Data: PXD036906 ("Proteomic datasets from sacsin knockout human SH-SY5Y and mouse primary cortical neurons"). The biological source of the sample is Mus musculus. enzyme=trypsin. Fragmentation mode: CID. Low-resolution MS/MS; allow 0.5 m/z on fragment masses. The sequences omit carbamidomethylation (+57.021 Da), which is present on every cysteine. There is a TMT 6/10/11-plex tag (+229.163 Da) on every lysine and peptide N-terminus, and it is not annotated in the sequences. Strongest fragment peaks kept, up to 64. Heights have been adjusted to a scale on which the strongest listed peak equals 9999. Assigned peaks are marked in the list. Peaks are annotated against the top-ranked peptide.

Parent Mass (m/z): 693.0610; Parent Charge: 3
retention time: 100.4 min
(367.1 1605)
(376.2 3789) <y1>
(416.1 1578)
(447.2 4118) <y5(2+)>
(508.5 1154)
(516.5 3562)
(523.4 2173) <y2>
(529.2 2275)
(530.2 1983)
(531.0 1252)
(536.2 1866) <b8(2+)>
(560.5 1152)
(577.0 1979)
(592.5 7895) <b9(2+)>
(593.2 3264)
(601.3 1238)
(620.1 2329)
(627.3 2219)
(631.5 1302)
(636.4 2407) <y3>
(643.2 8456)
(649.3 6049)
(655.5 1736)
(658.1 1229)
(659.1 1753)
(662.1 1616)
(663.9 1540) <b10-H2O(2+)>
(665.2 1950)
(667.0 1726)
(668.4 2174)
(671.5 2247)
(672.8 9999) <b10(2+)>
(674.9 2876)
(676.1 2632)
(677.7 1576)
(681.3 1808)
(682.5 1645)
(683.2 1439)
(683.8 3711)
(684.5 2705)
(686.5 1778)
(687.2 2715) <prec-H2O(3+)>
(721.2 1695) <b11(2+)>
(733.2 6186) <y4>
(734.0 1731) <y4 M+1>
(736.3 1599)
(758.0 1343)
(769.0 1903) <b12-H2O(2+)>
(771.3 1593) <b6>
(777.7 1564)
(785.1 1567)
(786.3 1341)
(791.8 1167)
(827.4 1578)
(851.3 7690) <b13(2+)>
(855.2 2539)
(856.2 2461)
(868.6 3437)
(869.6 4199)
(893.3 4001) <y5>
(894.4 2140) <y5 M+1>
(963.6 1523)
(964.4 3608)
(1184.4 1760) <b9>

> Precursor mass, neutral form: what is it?
2076.161 Da = 3 × (m/z − 1.00728).

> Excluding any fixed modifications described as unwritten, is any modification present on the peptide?
No modification to report.

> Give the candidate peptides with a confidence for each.
AGSINVWNICPLFK 99%

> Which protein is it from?
Sodium- and chloride-dependent creatine transporter 1 (Slc6a8, Q8VBW1), residues 118 to 131.

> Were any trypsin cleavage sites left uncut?
No.